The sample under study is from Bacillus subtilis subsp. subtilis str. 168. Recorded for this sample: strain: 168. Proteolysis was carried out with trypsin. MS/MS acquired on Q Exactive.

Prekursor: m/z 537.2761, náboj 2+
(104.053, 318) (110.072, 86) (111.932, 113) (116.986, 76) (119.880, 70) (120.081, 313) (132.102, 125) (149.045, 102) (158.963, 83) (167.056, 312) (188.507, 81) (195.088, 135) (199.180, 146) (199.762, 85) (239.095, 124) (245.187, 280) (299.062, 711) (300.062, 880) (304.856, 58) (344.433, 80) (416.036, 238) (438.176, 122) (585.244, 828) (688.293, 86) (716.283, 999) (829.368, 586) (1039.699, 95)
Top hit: HGENFMILL (confidence 99%)
Mods: none; Elemental formula: C49H76N12O13S; Calculated monoisotopic mass: 1072.5376 Da; Bond coverage: 6 of 8; From protein: Small ribosomal subunit protein uS4 (rpsD, P21466); Position in protein: 82-90; Peptide ends: one end was not made by the enzyme; Residues whose order the peaks leave open: H1-G2, E3-N4
Fragment ions:
* 104.05 = immonium M
* 110.07 = immonium H
* 120.08 = immonium F
* 132.10 = y1
* 195.09 = b2
* 245.19 = y2
* 438.18 = b4
* 585.24 = b5
* 688.29 = a6
* 716.28 = b6
* 829.37 = b7